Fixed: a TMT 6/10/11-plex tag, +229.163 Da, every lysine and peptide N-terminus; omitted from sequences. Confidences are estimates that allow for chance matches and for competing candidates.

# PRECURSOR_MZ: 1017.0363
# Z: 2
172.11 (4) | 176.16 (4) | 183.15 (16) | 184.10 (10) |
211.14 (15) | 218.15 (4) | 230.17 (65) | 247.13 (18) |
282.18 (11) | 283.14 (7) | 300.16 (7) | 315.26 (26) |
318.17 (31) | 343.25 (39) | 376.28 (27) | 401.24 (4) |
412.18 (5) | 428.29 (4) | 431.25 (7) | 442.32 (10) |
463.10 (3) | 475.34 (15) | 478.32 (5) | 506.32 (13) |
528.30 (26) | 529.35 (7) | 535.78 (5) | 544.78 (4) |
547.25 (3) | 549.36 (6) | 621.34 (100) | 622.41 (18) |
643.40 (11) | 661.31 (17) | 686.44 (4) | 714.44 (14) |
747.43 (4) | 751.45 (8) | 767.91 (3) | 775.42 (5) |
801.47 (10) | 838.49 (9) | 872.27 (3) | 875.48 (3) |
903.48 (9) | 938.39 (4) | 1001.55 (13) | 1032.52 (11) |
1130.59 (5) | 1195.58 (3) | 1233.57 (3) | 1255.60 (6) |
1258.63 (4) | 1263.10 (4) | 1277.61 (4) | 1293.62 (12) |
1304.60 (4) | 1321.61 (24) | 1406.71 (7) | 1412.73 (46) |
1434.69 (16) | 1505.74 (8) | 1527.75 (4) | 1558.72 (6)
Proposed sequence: LYDPGQEYSEFVK
P(correct): 0.99
Also possible: none found
Mods: only the fixed ones
Molecular formula: C89[13C]8H143N17[15N]2O28
Calculated monoisotopic mass: 2032.0559 Da
Error: +1.1 ppm
Matched intensity: 55%
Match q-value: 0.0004
Protein's organism: Canis lupus
Observed mass: 2032.058 Da
Residues whose order the peaks leave open: P4-G5
Labelled peaks:
| m/z | ion |
|---|---|
| 230.17 | cleaved tag |
| 283.14 | internal PGQ |
| 315.26 | a1 |
| 343.25 | b1 |
| 376.28 | y1 |
| 412.18 | internal PGQE |
| 475.34 | y2 |
| 478.32 | a2 |
| 506.32 | b2 |
| 621.34 | b3 |
| 622.41 | y3 |
| 747.43 | a5 |
| 751.45 | y4 |
| 775.42 | b5 |
| 838.49 | y5 |
| 875.48 | a6 |
| 903.48 | b6 |
| 1001.55 | y6 |
| 1032.52 | b7 |
| 1130.59 | y7 |
| 1195.58 | b8 |
| 1412.73 | y10 |
| 1527.75 | y11 |
| 1558.72 | b11 |

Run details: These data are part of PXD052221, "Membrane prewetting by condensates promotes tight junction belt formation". Sample: Canis lupus familiaris. Sample conditions: strain: MDCK-II. For digestion, trypsin was used. The mass spectrometer used for acquisition was Orbitrap Fusion Lumos.